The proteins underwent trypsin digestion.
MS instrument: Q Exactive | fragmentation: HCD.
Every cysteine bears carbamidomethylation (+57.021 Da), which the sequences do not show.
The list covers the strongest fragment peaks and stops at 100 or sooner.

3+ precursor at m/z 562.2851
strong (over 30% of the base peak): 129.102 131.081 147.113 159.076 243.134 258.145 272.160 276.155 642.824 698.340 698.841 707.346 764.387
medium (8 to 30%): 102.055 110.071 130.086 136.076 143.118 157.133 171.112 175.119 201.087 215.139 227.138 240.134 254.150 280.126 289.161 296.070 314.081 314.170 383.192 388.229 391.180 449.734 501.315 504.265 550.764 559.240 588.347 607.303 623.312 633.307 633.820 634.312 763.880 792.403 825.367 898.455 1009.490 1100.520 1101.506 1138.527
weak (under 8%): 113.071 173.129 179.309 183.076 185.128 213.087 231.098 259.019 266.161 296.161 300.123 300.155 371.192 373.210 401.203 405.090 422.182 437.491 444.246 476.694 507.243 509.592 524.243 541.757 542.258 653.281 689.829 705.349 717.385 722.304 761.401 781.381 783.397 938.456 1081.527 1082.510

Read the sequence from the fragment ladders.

Converting the precursor at m/z 562.2851 (3+) to neutral mass gives 1683.833 Da.

y fragments, read from the C-terminus, starting with one water and one proton (19.018):
y1 147.113: +128.095 = K
y2 276.155: +129.042 = E
y3 391.180: +115.025 = D
y4 504.265: +113.085 = L/I
y5 633.307: +129.042 = E
y6 761.401: +128.094 = K
y7 898.455: +137.054 = H
y9 1100.520: +202.065 = a gap consistent with A + M, or D + S
Interval from the last y ion to the full peptide (MH+): 584.32 = an unassigned stretch

The b ladder begins at 1.007 (a proton) and is read from the N-terminus:
b2 159.076: +158.069 = a gap consistent with A + S, or G + T
b3 272.160: +113.084 = L/I
b4 401.203: +129.043 = E

b 401.203 plus y 1100.520 differs from the neutral mass plus two protons by 184.13 = a gap consistent with A + L/I

These steps get as far as [gap 158.069]LE[gap 184.13][gap 202.065]HKELDEK, leaving the gaps open. Read L as L or I.

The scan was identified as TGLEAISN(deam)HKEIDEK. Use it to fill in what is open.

- TG: calculated 158.069, observed 158.069
- AI: calculated 184.121, observed 184.13
- SN(deam): calculated 202.059, observed 202.065
Its calculated mass is 1683.832 Da, and the precursor gives 1683.833.

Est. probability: 99%
Labelled peaks: imm E (102.055), imm H (110.071), y1-H2O+ (129.102), y1-NH3+ (130.086), a2+ (131.081), internal GL-CO (143.118), y1+ (147.113), internal AI-CO (157.133), b2+ (159.076), internal GL (171.112), internal EA-H2O (183.076), internal AI (185.128), internal EA (201.087), internal LE-CO (215.139), internal LE (243.134), b3-H2O+ (254.150), y2-H2O+ (258.145), internal HK (266.161), b3+ (272.160), y2+ (276.155), internal LEA-H2O (296.161), internal GLE (300.155), internal LEA (314.170), internal GLEA (371.192), a4+ (373.210), b4-H2O+ (383.192), y3+ (391.180), b4+ (401.203), y7++ (449.734), y4+ (504.265), y8++ (507.243), y13+++ (509.592), y9-H2O++ (541.757), y9++ (550.764), y10++ (607.303), y5+ (633.307), y11-H2O++ (633.820), y11-NH3++ (634.312), y11++ (642.824), y12-H2O++ (698.340), y12-H2O++ isotope (698.841), b13++ (705.349), y12++ (707.346), y6+ (761.401), y13++ (763.880), y14-H2O++ (783.397), y14++ (792.403), y7+ (898.455), y9-H2O+ (1082.510), y9+ (1100.520)